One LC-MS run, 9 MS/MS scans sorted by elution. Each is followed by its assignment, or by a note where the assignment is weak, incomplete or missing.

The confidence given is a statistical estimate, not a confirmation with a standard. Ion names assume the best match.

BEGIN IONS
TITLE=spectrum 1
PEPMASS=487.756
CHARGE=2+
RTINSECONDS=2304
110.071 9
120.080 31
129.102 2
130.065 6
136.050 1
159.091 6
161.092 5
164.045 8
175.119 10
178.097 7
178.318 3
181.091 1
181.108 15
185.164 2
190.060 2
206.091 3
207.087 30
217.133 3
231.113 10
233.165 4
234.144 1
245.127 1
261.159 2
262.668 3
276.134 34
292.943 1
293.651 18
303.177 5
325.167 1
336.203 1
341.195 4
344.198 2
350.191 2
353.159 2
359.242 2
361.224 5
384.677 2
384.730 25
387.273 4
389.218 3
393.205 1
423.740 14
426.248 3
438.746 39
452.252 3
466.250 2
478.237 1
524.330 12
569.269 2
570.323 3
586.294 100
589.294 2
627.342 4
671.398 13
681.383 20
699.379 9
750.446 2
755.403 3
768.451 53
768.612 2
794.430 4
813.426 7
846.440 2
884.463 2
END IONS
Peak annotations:
ion	m/z
y1	175.12
y2	303.18
y4^2	245.13
y5	586.29
y5^2	293.65
y6	699.38
y6^2	350.19
y7	846.44
b3	276.13
b4	389.22
y5-NH3	569.27
a4	361.22
imm F	120.08
Rank 1: GAFLPGEQR 85%
Calculated monoisotopic mass: 973.4981 Da
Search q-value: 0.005
Neutral mass: 973.497 Da

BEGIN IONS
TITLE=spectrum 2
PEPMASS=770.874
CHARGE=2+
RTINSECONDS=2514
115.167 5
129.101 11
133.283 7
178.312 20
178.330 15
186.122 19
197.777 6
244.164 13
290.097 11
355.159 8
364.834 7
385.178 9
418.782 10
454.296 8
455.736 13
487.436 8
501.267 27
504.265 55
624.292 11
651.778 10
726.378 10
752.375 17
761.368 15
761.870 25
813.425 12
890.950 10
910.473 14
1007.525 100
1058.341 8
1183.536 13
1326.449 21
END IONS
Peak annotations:
ion	m/z
y8	813.43
y9	910.47
y9^2	455.74
y10	1007.53
y10^2	504.27
b3	290.10
p-H2O^2	761.87
Rank 1: SSDMLPPPASAPSQR 90%
Calculated monoisotopic mass: 1539.7351 Da
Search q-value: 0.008
Neutral mass: 1539.733 Da

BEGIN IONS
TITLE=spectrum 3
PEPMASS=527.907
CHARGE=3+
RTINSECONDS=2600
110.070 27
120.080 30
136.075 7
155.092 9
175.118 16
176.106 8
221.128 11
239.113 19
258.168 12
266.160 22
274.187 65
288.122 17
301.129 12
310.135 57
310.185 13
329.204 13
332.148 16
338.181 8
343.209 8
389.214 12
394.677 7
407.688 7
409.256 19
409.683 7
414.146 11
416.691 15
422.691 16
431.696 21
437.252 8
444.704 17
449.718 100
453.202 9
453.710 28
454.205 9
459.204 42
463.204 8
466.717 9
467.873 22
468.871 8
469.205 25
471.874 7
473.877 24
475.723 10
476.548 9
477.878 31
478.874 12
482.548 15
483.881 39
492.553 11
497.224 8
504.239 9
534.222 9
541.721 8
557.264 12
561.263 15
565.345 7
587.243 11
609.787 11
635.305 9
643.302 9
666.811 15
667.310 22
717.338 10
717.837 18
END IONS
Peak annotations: no ion series assigned
Rank 1: unidentified
Neutral mass: 1580.699 Da

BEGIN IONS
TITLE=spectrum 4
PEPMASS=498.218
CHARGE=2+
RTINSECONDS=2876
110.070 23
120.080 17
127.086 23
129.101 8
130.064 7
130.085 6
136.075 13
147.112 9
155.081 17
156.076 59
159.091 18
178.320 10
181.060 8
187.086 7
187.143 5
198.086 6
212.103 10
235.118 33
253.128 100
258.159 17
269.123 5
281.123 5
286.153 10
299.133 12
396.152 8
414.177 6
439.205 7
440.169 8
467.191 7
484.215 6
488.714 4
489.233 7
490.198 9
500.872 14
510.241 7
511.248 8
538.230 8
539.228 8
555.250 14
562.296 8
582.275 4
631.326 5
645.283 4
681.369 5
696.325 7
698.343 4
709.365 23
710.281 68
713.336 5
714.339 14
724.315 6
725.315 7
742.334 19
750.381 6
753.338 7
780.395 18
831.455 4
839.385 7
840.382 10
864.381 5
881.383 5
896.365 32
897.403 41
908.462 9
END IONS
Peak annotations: no ion series assigned
Rank 1: unassigned
Neutral mass: 994.421 Da

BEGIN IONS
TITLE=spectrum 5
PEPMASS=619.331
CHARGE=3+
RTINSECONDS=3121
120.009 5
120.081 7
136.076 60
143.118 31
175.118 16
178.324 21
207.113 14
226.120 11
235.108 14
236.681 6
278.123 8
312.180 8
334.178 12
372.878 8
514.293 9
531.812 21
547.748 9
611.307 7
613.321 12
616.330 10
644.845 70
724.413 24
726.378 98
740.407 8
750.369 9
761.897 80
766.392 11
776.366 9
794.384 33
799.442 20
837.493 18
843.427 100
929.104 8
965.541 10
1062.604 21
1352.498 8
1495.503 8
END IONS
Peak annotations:
ion	m/z
y1	175.12
y2	312.18
y6	724.41
y7	837.49
y8	965.54
y9	1062.60
y9^2	531.81
b8	794.38
b8-H2O	776.37
p-H2O^3	613.32
imm Y	136.08
Rank 1: RAGYASSTPQLDALIHR 90%
Calculated monoisotopic mass: 1854.9700 Da
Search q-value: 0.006
Neutral mass: 1854.971 Da

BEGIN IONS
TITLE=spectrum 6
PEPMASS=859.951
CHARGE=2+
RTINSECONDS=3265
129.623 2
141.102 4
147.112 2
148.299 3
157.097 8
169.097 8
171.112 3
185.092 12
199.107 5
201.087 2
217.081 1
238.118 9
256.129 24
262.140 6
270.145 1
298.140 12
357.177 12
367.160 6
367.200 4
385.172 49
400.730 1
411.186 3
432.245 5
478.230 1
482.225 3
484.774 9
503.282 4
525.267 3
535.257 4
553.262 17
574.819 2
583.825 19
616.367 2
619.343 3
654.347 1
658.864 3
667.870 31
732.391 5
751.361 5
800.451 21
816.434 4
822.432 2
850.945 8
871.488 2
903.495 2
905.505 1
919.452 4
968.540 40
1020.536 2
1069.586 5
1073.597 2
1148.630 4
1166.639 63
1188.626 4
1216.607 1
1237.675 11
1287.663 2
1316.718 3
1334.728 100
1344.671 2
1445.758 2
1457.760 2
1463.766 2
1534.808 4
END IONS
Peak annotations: no ion series assigned
Rank 1: no reliable match
Neutral mass: 1717.887 Da

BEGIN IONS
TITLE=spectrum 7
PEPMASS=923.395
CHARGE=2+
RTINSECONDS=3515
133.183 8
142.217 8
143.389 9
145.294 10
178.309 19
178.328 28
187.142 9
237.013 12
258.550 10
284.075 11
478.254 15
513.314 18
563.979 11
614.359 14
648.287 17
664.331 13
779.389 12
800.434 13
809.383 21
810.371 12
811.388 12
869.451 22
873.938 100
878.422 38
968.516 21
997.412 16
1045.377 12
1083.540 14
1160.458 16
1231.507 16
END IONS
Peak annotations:
ion	m/z
y9	997.41
y10	1160.46
y11	1231.51
a2	187.14
Rank 1: TLC[Nethylmaleimide]ATAYGEDSDFAEK 60%
Neutral mass: 1844.775 Da

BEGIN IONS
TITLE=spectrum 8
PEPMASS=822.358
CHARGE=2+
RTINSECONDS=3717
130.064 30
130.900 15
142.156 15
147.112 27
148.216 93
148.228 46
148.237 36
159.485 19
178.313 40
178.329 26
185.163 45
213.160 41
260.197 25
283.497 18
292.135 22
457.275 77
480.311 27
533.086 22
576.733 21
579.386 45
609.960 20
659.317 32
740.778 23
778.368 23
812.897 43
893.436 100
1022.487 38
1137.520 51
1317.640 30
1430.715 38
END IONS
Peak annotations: no ion series assigned
Rank 1: no peptide assigned
Neutral mass: 1642.701 Da

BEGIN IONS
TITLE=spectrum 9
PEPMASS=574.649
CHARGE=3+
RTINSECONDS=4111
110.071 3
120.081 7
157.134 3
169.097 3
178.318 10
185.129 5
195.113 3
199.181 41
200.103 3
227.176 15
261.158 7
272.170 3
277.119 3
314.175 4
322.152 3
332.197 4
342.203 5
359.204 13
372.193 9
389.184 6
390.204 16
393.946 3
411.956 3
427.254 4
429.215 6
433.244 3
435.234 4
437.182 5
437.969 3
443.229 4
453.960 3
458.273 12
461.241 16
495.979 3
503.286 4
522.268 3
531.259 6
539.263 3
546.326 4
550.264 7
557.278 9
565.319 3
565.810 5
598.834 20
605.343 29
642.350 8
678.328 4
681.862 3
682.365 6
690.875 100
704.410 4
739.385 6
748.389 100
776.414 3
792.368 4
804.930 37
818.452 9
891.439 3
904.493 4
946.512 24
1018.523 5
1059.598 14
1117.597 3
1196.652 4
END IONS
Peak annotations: no ion series assigned
Rank 1: no reliable match
Neutral mass: 1720.925 Da

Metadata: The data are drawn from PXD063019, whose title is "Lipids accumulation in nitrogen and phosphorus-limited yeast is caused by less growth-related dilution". The study covers Yarrowia lipolytica and Rhodotorula toruloides. The sample: strain: IFO0880; material: cells; method: label-free data-dependent acquisition, Orbitrap Fusion Lumos. Digestion: trypsin. Fragmentation technique: HCD.